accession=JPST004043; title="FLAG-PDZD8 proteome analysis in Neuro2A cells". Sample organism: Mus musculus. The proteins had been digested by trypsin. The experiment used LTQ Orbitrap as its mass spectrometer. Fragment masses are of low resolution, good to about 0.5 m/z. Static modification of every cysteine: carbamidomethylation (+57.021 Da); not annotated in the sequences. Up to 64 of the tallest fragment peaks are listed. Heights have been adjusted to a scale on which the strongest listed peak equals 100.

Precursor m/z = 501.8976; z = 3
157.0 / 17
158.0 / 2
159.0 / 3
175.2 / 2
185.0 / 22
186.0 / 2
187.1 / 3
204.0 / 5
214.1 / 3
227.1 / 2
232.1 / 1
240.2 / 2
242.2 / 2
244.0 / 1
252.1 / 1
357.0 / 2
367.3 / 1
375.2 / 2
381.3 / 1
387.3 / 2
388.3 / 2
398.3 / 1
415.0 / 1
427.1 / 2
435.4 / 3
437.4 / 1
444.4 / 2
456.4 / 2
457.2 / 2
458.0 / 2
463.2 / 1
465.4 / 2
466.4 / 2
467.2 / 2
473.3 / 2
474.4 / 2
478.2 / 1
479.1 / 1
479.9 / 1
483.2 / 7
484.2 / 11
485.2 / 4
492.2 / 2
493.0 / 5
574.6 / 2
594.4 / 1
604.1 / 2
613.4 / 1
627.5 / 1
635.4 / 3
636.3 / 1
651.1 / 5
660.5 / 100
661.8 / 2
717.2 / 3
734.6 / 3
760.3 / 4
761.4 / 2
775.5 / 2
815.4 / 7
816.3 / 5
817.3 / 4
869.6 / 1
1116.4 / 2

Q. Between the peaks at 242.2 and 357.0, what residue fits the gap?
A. Observed 114.8, residue mass 115.0, matched to aspartate (D).

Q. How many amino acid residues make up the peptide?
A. Residue count: 13.

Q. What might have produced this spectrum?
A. ALGDYDYKCVDGK, 98%

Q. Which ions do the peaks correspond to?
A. 204.0: y2, 435.4: y7 2+, 493.0: y8 2+, 660.5: y11 2+, 185.0: b2, 242.2: b3, 357.0: b4, 635.4: b6, 157.0: a2, 214.1: a3, 484.2: y8-NH3 2+ or y8-H2O 2+, 636.3: b6 M+1

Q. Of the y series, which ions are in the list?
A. y2, y7, y8 and y11.

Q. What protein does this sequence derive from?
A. Protein phosphatase 1B (Ppm1b, P36993), residues 201 to 213.

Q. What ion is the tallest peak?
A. At m/z 660.5 the ion is y11 2+, which denotes the last 11 residues (GDYDYKCVDGK), charge 2+.

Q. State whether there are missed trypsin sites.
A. 1 altogether: after K8.